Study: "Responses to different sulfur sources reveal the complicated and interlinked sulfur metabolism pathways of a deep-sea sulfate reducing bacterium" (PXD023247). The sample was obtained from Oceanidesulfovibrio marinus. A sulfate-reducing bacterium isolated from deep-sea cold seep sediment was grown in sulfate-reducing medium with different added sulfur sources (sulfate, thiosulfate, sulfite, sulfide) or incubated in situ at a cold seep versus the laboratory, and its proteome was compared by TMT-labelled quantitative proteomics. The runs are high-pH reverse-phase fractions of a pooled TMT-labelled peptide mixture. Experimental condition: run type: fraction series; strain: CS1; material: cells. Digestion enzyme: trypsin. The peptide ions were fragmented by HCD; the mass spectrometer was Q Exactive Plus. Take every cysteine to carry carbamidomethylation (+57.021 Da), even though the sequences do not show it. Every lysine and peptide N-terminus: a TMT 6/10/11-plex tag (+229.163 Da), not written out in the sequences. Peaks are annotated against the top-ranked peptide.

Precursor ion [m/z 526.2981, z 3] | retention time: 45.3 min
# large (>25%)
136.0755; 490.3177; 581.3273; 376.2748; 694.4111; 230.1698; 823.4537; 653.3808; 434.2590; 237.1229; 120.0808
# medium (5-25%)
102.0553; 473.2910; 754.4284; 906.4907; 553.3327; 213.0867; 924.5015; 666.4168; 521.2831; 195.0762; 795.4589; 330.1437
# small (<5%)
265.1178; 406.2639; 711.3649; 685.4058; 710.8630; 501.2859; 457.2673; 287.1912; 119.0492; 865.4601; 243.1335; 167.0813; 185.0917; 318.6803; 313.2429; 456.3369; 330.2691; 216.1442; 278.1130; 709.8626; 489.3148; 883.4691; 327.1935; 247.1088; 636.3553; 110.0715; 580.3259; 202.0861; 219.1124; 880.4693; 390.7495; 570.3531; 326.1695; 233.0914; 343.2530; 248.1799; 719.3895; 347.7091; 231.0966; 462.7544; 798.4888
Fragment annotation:
102.0553  imm(E)
120.0808  imm(F)
136.0755  imm(Y)
213.0867  internal ET-H2O
230.1698  whole tag
231.0966  internal ET
237.1229  internal TY-CO
243.1335  internal LE
247.1088  internal TY-H2O
265.1178  internal TY
278.1130  internal YN
287.1912  b1
318.6803  y3-NH3 2+
327.1935  y3 2+
376.2748  y1
406.2639  a2
434.2590  b2
473.2910  y2-NH3
490.3177  y2
553.3327  a3
581.3273  b3
636.3553  y3-NH3
653.3808  y3
666.4168  a4
694.4111  b4
754.4284  y4
795.4589  a5
823.4537  b5
865.4601  y5-H2O
883.4691  y5
906.4907  b6-H2O
924.5015  b6
Candidate: GFFLETYNK (very strong, 99%)
PTMs: only the fixed ones; Chemical formula: C70[13C]8H115N13[15N]2O19; Calculated monoisotopic mass: 1575.8703 Da; Share of listed intensity explained: 87%; Backbone bonds with an ion: 8 of 8